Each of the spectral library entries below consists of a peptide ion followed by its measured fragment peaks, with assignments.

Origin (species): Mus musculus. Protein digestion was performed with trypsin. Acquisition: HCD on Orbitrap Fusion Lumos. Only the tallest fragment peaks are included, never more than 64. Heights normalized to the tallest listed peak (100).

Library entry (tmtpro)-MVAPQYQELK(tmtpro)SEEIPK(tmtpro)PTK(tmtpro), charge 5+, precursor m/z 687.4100
115.086	8	?
136.076	30	imm Y
155.082	17	?
178.257	21	?
178.267	9	?
217.133	8	?
226.119	27	?
230.170	21	?
254.150	29	?
292.129	7	?
305.215	21	cleaved tag
323.171	7	?
323.226	11	?
339.240	8	?
357.068	7	?
359.028	10	?
360.028	13	?
361.026	17	?
367.234	10	?
388.288	23	?
399.203	8	?
430.089	8	?
432.088	10	?
433.273	18	?
436.255	28	b1
447.235	8	?
447.737	14	?
451.320	35	y1
461.305	23	?
464.251	11	?
481.278	10	?
517.240	8	int(PQYQ)
530.363	12	?
535.324	44	b2
546.393	7	?
552.368	8	y2
561.331	32	?
589.392	11	?
589.892	72	y5++
596.202	7	?
606.361	100	b3
611.351	6	?
623.369	12	?
649.423	38	y3
657.225	9	?
657.731	9	?
675.437	8	int(ELK(tmtpro))
737.413	8	?
763.406	11	?
794.245	13	?
803.488	7	?
818.992	11	y9++
831.473	32	b5
838.461	7	?
868.177	9	y14+++
891.514	9	?
893.468	29	?
894.469	47	?
994.534	7	b6
1008.515	11	?
1021.652	11	?
1022.651	16	?
1082.576	8	?
1178.777	7	y5
Chance of being right: 90%

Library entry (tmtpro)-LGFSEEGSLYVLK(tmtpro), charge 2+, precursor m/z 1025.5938
102.369	4	?
104.197	5	?
104.664	4	?
104.727	4	?
104.936	4	?
113.383	5	?
136.075	7	imm Y
147.858	6	?
153.065	5	?
158.789	6	?
158.964	13	?
166.768	6	?
178.262	100	?
189.064	7	?
230.170	32	?
232.177	8	?
233.181	8	?
305.214	35	cleaved tag
388.287	11	?
390.304	26	a1
418.300	38	b1
451.319	66	y1
475.321	11	b2
564.403	44	y2
594.393	14	a3
622.389	15	b3
663.474	27	y3
709.422	9	b4
826.536	15	y4
838.463	22	b5
939.613	12	y5
966.113	9	?
967.505	12	b6
1080.591	8	?
1093.548	12	b8-H2O
1111.561	23	b8
1121.857	8	?
1196.636	10	?
1206.646	17	?
1224.644	28	b9
1387.706	14	b10
1911.706	10	?
Chance of being right: 99%

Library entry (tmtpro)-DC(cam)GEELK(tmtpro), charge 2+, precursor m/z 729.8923
106.778	3	?
136.722	3	?
142.832	4	?
143.490	3	?
145.495	4	?
149.119	5	?
149.124	7	?
149.130	10	?
149.137	14	?
149.142	24	?
149.150	44	?
149.156	15	?
149.162	16	?
149.168	9	?
149.174	9	?
149.185	7	?
149.197	6	?
158.963	7	?
169.917	4	?
175.155	6	?
178.261	48	?
199.172	5	?
210.025	6	?
230.170	46	?
232.177	6	?
305.213	16	cleaved tag
313.728	4	?
323.224	8	?
388.287	6	?
388.824	5	?
420.242	33	b1
430.391	5	?
440.530	5	?
448.581	5	?
451.321	43	y1
510.306	5	?
552.276	6	a2
557.833	6	?
564.402	15	y2
637.287	8	b3
649.420	5	?
684.388	5	?
693.442	13	y3
711.366	9	?
746.474	22	?
748.475	12	?
766.331	18	b4
822.483	5	y4
879.509	8	y5
895.381	31	b5
980.463	5	a6
1008.459	24	b6
1039.542	22	y6
1154.556	10	?
1229.606	20	?
1283.629	7	?
1284.623	11	?
1298.654	14	?
1299.629	9	?
1300.692	11	?
1301.649	81	?
1302.654	100	?
1303.675	22	?
1304.659	22	?
Chance of being right: 99%